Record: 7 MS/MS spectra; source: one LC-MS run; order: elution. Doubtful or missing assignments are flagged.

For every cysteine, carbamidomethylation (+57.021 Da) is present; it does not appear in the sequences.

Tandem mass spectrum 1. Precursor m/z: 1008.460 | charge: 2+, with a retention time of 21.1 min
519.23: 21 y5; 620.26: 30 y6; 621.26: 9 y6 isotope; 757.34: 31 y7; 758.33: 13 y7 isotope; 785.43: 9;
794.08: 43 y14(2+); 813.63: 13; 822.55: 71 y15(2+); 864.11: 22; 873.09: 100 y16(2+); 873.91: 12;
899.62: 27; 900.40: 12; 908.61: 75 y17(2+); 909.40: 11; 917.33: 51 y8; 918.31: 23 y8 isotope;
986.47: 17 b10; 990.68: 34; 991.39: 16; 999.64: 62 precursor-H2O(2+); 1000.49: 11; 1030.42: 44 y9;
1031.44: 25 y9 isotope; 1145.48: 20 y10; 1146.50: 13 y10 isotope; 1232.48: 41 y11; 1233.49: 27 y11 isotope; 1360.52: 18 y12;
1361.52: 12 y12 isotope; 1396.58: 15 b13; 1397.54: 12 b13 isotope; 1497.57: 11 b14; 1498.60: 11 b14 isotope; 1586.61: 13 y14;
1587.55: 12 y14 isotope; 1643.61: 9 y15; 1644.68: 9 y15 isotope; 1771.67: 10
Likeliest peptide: SLATGPEQSDICHTGSEAR - 99%
Cleavages seen: 12 of 18

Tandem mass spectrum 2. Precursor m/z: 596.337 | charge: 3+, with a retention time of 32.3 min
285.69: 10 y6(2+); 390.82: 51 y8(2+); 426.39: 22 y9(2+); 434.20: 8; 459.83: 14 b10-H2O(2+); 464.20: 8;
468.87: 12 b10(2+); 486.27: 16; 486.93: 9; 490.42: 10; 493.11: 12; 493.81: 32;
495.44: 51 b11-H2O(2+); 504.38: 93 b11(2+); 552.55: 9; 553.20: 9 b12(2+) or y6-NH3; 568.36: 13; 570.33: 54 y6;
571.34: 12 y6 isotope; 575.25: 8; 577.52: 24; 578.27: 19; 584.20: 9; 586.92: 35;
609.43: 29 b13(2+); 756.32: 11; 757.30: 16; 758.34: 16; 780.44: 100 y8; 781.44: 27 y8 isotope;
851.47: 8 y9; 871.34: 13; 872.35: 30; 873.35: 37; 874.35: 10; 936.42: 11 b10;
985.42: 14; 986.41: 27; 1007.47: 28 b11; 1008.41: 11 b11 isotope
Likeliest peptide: SSAPRGPPSVAPLPAGIGR - 60%

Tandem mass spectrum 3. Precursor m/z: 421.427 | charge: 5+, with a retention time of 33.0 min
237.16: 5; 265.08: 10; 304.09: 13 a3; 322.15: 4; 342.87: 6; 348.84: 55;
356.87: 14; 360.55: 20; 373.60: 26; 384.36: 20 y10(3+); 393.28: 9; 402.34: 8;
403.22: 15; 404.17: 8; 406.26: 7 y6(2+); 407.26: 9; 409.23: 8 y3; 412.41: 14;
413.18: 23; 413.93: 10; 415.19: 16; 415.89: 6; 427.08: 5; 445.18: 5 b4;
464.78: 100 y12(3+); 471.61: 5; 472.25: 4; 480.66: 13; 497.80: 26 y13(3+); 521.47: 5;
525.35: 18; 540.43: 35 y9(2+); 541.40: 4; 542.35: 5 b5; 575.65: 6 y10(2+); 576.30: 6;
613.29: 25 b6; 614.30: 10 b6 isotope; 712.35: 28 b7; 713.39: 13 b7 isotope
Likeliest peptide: ALM[+15.9949]LPAVLQAPGNHQHPHR - 99%
Cleavages seen: 8 of 18

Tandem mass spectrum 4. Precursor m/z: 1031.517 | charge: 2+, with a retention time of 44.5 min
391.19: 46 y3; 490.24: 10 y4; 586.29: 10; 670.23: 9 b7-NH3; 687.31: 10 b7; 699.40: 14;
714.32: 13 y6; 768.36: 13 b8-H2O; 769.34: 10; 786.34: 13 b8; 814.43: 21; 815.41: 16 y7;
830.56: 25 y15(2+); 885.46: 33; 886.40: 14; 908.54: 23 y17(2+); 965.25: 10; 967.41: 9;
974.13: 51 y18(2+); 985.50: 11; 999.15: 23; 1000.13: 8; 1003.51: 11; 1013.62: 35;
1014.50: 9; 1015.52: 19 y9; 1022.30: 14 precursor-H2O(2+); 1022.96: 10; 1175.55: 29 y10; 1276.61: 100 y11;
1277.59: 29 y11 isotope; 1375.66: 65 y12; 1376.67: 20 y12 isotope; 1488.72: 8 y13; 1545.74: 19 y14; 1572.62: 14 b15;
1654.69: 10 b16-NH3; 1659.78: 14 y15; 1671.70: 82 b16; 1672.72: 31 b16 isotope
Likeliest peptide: DMGVNGLVTCSLTSHVPFK - 90%
Cleavages seen: 13 of 18

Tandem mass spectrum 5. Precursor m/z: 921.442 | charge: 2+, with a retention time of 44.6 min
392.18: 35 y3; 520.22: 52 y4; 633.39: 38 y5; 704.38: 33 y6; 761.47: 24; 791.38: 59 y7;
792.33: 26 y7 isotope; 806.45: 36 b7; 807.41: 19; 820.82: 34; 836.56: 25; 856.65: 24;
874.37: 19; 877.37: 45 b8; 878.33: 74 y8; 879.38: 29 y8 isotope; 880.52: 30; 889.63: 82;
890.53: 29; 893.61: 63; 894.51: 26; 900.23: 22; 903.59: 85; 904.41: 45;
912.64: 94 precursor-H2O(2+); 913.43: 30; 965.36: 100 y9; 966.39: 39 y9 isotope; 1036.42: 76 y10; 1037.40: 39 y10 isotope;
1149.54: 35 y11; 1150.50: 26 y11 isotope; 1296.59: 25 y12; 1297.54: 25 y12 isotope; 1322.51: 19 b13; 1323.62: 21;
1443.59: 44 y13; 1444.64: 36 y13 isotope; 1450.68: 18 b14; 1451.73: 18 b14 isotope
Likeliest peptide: MPAVFM[+15.9949]LASSSALQCGR - 99%
Cleavages seen: 11 of 16

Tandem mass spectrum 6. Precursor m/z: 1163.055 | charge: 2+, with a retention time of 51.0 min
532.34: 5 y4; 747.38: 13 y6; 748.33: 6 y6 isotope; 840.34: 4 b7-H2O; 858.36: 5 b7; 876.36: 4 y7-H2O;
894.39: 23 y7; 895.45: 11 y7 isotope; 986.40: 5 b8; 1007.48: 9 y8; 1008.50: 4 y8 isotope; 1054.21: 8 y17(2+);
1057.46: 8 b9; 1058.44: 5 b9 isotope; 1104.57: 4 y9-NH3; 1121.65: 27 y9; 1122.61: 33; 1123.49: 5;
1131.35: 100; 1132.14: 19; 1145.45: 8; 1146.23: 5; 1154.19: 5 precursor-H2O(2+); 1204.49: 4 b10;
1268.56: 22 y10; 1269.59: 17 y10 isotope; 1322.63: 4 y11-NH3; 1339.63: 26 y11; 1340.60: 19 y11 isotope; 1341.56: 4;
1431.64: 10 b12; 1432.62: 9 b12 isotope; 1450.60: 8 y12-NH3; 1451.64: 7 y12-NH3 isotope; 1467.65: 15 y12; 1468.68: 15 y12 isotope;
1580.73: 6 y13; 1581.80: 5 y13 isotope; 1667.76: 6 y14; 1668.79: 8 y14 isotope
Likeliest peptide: AFYEM[+15.9949]SLQAFNIFSQHTFK - 99%
Cleavages seen: 11 of 18

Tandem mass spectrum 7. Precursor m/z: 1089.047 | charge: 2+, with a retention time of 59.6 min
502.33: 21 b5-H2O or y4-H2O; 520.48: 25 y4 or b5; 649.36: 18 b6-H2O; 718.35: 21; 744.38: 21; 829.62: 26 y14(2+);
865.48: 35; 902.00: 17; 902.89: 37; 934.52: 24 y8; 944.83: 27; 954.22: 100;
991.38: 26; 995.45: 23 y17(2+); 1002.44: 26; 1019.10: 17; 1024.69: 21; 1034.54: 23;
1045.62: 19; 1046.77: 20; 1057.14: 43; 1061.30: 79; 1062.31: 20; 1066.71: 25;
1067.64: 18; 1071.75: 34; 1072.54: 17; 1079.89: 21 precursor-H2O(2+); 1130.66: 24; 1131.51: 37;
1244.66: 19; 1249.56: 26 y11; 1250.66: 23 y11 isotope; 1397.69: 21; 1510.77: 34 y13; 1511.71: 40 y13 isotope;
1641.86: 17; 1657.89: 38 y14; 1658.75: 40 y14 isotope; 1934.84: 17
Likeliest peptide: TSFLAFNM[+15.9949]DTVDDLAFLLK - 90%
Cleavages seen: 5 of 18

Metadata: Experimental condition: run type: standard; material: synthetic tryptic peptide pool. Fragmentation: CID; instrument: Orbitrap Fusion ETD. The fragment scans are low resolution (about ±0.5 m/z). The sample consists of synthetic peptides.